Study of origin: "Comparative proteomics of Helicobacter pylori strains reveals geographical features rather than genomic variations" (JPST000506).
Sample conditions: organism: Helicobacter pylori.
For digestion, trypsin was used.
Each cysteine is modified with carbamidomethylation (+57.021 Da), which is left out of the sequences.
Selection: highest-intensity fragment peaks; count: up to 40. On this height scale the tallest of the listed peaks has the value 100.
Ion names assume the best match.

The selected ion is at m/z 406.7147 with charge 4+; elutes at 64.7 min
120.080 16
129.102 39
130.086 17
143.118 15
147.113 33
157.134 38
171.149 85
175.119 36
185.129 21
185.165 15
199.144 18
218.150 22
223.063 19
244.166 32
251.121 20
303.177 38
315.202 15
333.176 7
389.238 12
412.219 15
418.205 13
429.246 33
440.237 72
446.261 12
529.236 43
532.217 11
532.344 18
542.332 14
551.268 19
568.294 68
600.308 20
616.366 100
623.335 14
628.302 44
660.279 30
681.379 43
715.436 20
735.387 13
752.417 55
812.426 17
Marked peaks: y3 (440.237); y4 (568.294); y6 (752.417); y5 (681.379); int. DREQ (529.236); y2 (303.177); y1 (175.119); b5 (660.279); y4-17 (551.268); parent^2 (812.426); y6-17 (735.387); b4 (532.217)
Best match: MDREQVIALQHQR, high, 99%
PTMs: none | Theoretical neutral mass: 1622.8311 Da | Precursor mass error: -0.9 ppm | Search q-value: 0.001